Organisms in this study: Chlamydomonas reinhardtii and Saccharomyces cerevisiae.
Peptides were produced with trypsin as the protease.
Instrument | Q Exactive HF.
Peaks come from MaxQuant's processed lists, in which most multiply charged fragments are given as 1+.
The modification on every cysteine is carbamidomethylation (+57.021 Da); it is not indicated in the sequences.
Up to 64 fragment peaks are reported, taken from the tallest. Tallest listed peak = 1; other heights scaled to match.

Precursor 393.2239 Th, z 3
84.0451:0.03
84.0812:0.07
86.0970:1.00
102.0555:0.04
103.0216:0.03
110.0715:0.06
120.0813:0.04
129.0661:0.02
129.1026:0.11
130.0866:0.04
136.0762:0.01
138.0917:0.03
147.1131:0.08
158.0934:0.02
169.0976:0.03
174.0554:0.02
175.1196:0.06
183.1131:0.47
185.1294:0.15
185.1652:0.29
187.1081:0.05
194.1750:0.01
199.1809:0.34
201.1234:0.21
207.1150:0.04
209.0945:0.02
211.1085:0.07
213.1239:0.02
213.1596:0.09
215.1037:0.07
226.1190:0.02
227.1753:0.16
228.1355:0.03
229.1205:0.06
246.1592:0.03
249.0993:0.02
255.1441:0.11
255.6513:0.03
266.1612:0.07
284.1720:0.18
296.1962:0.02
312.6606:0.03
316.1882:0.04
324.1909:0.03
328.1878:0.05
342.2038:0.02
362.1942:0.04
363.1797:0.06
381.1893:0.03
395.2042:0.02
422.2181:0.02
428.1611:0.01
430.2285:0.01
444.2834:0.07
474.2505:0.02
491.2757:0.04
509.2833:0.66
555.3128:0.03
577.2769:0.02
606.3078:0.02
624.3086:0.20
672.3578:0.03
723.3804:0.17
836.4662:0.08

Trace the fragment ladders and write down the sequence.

With m/z 393.2239 and charge 3+, the precursor has a neutral mass of 1176.650 Da.

The y series goes from the C-terminus, and its starting value is water plus a proton (19.018):
y1 147.1131: +128.0953 = K
y2 284.1720: +137.0589 = H
y4 509.2833: +225.1113 = a gap that could be P + Q
y5 624.3086: +115.0253 = D
y6 723.3804: +99.0718 = V
y7 836.4662: +113.0858 = L/I
End of the y ladder to MH+: 341.19 = an unresolved gap

b ions, from the N-terminus, starting at a proton (1.007):
b2 229.1205: +228.1132 = a gap that could be D + L/I, or E + V, or M + P
b3 342.2038: +113.0833 = L/I

Together the steps give [228.1132]LLVD[225.1113]HK, with each open stretch written as its mass. Mass does not tell L from I, so L stands for either.

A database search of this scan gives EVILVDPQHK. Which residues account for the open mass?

228.1132 Da is EV, whose residues add up to 228.111.
225.1113 Da is PQ, whose residues add up to 225.111.
The whole peptide comes to 1176.650 Da, against 1176.650 measured.

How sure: 0.99
Assigned peaks:
84.05: immonium E-H2O
84.08: immonium K-NH3
86.10: immonium L/I
102.06: a1
110.07: immonium H
129.10: y1-H2O
130.09: y1-NH3
147.11: y1
185.17: internal VI-CO
187.11: internal VD-CO
199.18: internal IL-CO
201.12: a2
211.11: b2-H2O
213.16: internal VI
215.10: internal VD
226.12: internal PQ
227.18: internal IL
229.12: b2
255.14: y4++
266.16: y2-H2O
284.17: y2
312.66: y5++
324.19: b3-H2O
328.19: internal LVD
342.20: b3
362.19: y6++
363.18: internal PQH
395.20: y3-NH3
491.28: y4-H2O
509.28: y4
606.31: y5-H2O
624.31: y5
723.38: y6
836.47: y7